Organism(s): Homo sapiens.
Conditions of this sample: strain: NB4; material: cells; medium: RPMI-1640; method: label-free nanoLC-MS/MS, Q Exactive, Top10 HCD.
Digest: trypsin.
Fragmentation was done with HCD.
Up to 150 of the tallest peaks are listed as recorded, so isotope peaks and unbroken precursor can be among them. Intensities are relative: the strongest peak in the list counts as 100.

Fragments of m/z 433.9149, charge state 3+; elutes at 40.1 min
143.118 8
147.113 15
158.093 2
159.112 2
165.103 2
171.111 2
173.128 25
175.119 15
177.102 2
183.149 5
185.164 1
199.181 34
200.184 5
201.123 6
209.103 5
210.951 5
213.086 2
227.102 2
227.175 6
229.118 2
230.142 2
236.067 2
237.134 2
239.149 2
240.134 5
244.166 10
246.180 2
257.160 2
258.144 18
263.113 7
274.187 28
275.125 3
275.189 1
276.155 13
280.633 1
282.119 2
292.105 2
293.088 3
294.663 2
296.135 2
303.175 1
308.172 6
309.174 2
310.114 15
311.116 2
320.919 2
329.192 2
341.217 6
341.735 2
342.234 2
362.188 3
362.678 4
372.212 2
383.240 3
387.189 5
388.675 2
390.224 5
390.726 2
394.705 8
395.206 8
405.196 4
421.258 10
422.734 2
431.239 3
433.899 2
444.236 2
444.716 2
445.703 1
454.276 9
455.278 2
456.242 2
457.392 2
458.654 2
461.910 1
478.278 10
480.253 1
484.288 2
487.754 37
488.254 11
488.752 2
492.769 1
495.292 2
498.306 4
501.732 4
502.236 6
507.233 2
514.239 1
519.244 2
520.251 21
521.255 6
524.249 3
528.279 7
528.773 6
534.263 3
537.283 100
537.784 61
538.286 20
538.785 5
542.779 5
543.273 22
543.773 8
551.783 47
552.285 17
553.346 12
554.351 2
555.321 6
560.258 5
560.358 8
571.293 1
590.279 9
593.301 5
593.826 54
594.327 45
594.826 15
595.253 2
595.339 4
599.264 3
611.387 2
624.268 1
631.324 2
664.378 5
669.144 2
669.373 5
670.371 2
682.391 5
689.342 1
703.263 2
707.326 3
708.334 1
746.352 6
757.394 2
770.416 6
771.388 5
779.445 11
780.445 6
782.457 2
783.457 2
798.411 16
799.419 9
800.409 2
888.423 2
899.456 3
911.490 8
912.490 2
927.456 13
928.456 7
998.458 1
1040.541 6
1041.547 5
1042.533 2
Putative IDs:
1. LIVREVANEEK - 0.99
Mods: none; Chemical formula: C56H98N16O19; Calculated monoisotopic mass: 1298.7194 Da; Mass error: +2.7 ppm; Share of listed intensity explained: 43%; Protein: Rho guanine nucleotide exchange factor 18 (ARHGEF18, Q6ZSZ5); Organism: Homo sapiens; Precursor neutral mass: 1298.723 Da
Identified fragments: 147.11 y1, 199.18 a2, 200.18 a2 isotope, 227.18 b2, 258.14 y2-H2O, 276.16 y2, 387.19 y3-H2O, 405.20 y3, 484.29 int. VREV, 487.75 y8^2+, 488.25 y8^2+ isotope, 488.75 y8^2+ 2nd isotope, 498.31 int. IVRE, 519.24 y4, 528.28 y9-H2O^2+, 528.77 y9-NH3^2+, 537.28 y9^2+, 537.78 y9^2+ isotope, 538.29 y9^2+ 2nd isotope, 538.79 y9^2+ 3rd isotope, 590.28 y5, 593.83 y10^2+, 594.33 y10^2+ isotope, 594.83 y10^2+ 2nd isotope, 611.39 b5, 689.34 y6